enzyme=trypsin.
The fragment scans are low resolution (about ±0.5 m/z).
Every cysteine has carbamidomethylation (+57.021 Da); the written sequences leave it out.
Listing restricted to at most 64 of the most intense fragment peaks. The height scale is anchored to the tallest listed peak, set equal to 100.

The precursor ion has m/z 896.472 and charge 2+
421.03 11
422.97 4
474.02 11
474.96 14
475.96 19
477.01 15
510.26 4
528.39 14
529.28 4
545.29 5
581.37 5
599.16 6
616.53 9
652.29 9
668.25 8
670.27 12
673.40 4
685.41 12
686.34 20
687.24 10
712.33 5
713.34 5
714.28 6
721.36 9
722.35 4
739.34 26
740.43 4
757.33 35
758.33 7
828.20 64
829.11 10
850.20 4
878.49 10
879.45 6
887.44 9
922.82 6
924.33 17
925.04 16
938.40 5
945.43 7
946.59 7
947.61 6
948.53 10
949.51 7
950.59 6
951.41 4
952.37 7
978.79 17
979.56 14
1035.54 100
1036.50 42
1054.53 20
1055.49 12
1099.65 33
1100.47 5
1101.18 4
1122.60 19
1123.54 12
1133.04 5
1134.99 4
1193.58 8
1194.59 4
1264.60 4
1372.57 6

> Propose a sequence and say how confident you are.
1. TAAAAAAAASPPPAGAGGVGQK - 0.99

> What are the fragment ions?
510.26 -> b7-H2O | 528.39 -> b7 | 529.28 -> b7 iso1 | 545.29 -> y6 | 581.37 -> b8-H2O | 652.29 -> b9-H2O | 668.25 -> y16(2+) | 670.27 -> b9 | 673.40 -> y8 | 739.34 -> b10-H2O | 740.43 -> b10-H2O iso1 | 757.33 -> b10 | 758.33 -> b10 iso1 | 887.44 -> precursor-H2O(2+) | 938.40 -> y11 | 1035.54 -> y12 | 1036.50 -> y12 iso1 | 1122.60 -> y13 | 1123.54 -> y13 iso1 | 1193.58 -> y14 | 1194.59 -> y14 iso1 | 1264.60 -> y15